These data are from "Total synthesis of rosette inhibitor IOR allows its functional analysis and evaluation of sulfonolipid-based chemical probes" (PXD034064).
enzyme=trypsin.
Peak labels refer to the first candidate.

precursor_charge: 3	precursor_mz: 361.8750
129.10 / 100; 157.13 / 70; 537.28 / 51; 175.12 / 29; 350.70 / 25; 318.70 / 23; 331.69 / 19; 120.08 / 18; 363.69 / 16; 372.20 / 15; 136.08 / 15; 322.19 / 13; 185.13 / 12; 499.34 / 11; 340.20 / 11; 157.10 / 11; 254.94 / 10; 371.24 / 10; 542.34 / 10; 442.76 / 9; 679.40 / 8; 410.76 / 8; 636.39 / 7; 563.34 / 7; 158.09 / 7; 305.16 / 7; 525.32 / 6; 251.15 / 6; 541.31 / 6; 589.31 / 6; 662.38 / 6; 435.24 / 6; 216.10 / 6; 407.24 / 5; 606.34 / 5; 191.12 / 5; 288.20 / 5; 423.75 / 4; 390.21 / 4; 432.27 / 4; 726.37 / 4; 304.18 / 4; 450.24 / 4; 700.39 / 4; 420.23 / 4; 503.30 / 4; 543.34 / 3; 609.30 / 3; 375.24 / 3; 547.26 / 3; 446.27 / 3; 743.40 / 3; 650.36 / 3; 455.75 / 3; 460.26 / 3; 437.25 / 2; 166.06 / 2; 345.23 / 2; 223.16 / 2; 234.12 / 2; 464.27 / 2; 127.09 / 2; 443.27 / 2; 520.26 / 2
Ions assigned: 129.10 [a2] | 157.10 [b2] | 158.09 [y1-NH3] | 175.12 [y1] | 288.20 [y2] | 322.19 [internal ALH] | 340.20 [y5-CH4SO^2] | 363.69 [y5-NH3^2] | 371.24 [y3-CH4SO] | 372.20 [y5^2] | 420.23 [y6-NH3^2] | 432.27 [y7-CH4SO^2] | 435.24 [y3] | 455.75 [y7-NH3^2] | 464.27 [y7^2] | 542.34 [y4-CH4SO] | 589.31 [y4-NH3] | 606.34 [y4] | 679.40 [y5-CH4SO] | 726.37 [y5-NH3] | 743.40 [y5]
Putative peptide: GVALHK(carb)M(ox)IR (confidence 85%) or other (confidence 15%)
Theoretical neutral mass: 1082.6019 Da
Error: +1.2 ppm
Share of listed intensity explained: 41%
Bond coverage: 6 of 8
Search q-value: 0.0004
Protein's organism: Salpingoeca rosetta
Stretches of unproven order: G1-V2, A3-L4